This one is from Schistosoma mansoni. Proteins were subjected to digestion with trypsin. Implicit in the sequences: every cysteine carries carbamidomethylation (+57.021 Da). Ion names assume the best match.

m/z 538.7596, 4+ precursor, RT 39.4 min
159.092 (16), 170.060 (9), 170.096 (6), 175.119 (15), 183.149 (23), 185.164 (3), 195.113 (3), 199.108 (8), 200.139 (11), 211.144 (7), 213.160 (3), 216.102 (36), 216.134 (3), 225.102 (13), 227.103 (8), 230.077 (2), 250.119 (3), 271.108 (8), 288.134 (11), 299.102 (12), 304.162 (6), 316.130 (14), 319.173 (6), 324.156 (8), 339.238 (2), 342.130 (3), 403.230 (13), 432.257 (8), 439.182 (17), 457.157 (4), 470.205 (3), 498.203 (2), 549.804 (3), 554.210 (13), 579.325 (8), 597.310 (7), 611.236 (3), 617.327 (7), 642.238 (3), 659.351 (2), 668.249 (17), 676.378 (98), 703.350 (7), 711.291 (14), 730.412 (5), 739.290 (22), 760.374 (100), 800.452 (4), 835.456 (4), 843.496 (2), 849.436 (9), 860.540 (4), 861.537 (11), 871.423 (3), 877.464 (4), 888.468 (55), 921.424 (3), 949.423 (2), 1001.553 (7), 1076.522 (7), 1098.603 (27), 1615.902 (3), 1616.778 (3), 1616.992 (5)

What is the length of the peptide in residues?
Residues: 19.

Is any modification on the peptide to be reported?
No reportable modification.

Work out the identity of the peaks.
y1 +R = 175.119, y2 +E = 304.162, y3 +V = 403.230, y5 +YH = 703.350, y6 +G = 760.374, y7 +K = 888.468, y8 +I = 1001.553, y9 +P = 1098.603, y9²⁺ = 549.804, b2 +WE = 316.130, a2 = 288.134, internal-DGG = 230.077, internal-EPP = 324.156, internal-PIK = 339.238, internal-PED = 342.130, internal-PPED = 439.182, internal-PEDD = 457.157, internal-PPEDD = 554.210, immonium W = 159.092

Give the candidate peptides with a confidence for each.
{"WEPPEDDGGAPIKGYHVER": 0.99}

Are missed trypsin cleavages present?
1, C-terminal to K13.

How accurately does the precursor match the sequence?
+3.3 ppm, based on a calculated m/z of 538.7578.

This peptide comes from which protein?
non-specific serine/threonine protein kinase (A0A5K4ELN3), residues 1471 to 1489; the same sequence is also encoded elsewhere (other genes: 1).

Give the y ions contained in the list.
y1, y2, y3, y5, y6, y7, y8 and y9.